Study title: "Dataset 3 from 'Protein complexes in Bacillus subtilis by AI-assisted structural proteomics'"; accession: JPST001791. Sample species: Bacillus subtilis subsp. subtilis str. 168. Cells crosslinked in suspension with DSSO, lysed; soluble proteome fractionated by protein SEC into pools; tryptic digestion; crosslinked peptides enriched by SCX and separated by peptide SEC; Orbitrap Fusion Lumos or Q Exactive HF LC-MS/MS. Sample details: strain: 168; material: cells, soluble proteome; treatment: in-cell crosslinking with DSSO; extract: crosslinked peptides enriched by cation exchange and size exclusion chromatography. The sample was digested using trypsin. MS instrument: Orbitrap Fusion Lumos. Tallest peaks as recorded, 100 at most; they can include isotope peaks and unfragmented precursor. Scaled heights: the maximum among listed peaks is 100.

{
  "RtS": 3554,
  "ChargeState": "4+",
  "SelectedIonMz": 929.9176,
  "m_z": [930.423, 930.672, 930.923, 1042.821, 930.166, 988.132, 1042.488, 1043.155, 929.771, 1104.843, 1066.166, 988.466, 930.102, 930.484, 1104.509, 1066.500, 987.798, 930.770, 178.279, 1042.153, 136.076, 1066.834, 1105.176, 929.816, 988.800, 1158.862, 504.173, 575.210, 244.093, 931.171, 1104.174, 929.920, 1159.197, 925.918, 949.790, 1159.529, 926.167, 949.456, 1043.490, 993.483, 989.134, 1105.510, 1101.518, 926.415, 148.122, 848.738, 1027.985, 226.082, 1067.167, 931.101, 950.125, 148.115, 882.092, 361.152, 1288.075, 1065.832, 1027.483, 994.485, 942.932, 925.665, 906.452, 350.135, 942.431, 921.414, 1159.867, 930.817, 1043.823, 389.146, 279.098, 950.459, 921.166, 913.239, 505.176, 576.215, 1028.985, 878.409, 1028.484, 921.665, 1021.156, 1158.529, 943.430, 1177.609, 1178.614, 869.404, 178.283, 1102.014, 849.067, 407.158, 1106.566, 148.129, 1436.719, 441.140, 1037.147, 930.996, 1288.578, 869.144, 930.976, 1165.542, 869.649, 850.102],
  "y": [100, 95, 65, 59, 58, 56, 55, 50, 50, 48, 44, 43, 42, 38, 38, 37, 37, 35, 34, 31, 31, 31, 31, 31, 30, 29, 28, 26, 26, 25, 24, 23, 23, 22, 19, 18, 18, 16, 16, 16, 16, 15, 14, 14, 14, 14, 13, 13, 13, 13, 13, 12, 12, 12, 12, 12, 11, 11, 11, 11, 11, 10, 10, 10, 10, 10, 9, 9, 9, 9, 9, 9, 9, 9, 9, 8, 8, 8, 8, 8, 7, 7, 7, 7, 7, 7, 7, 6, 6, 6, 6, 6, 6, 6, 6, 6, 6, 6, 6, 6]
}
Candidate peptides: {"ENYDAYDGFVITHGTDTM(ox)AYTSAALSYM(ox)LQHAK": "99%"}
Modifications: oxidation on M18 and oxidation on M28; Calculated mass: 3715.6447 Da; Mass error: -0.9 ppm; Share of listed intensity explained: 59%; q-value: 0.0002; Protein's organism: Bacillus subtilis; Precursor neutral mass: 3715.641 Da; Order taken from the database: E1-N2, G8-Y20, T21-A23, Y27-K33
Peak assignments: prec^4 2nd isotope 930.423; prec^4 3rd isotope 930.672; y28^3 2nd isotope 1042.821; prec^4 isotope 930.166; y27^3 isotope 988.132; y28^3 isotope 1042.488; y28^3 3rd isotope 1043.155; y30^3 2nd isotope 1104.843; y27^3 2nd isotope 988.466; y30^3 isotope 1104.509; y27^3 987.798; y28^3 1042.153; Y immonium 136.076; y30^3 3rd isotope 1105.176; y27^3 3rd isotope 988.800; y31^3 isotope 1158.862; b4-18 504.173; b5-18 575.210; b2 244.093; y30^3 1104.174; prec^4 929.920; y31^3 2nd isotope 1159.197; prec-17^4 isotope 925.918; y26^3 isotope 949.790; y31^3 3rd isotope 1159.529; prec-17^4 2nd isotope 926.167; y26^3 949.456; y8 993.483; prec-17^4 3rd isotope 926.415; b2-18 226.082; y26^3 2nd isotope 950.125; y29^3 1065.832; y8 isotope 994.485; prec-17^4 925.665; y7 906.452; internal YDA 350.135; b3-18 389.146; y26^3 3rd isotope 950.459; b4-18 isotope 505.176; b5-18 isotope 576.215; y31^3 1158.529; y10 1177.609; y10 isotope 1178.614; b3 407.158; y9 1106.566; y13 1436.719; y31^4 869.144